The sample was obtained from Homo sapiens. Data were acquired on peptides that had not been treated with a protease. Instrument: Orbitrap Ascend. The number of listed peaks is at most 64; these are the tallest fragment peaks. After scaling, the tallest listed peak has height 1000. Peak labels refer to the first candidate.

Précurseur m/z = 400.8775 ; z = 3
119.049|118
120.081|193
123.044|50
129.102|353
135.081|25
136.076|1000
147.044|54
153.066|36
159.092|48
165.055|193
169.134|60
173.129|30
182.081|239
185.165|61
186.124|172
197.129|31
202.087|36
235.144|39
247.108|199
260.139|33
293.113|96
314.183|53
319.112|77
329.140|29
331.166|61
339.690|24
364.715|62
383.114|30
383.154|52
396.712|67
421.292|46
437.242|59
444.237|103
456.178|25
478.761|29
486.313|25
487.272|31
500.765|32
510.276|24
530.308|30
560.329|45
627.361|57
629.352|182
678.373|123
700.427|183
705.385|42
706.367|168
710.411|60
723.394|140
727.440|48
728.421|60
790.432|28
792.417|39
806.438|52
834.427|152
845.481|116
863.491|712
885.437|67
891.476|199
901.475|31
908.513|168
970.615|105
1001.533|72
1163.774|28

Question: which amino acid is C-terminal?
Y = tyrosine.

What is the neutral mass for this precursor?
It comes to 1199.611 Da, via (m/z − 1.00728) × 3.

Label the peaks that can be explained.
136.076 Y immonium; 863.491 a7; 182.081 y1; 891.476 b7; 700.427 a6; 629.352 b5; 186.124 b2; 444.237 int TWR; 293.113 y2-NH3; 1001.533 b8-H2O; 364.715 b6(2+); 728.421 b6; 710.411 b6-H2O; 437.242 b7-H2O(2+); 159.092 W immonium; 456.178 y3-NH3; 510.276 b8(2+)

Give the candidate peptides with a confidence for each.
GKTWRVYQY (confidence 0.99)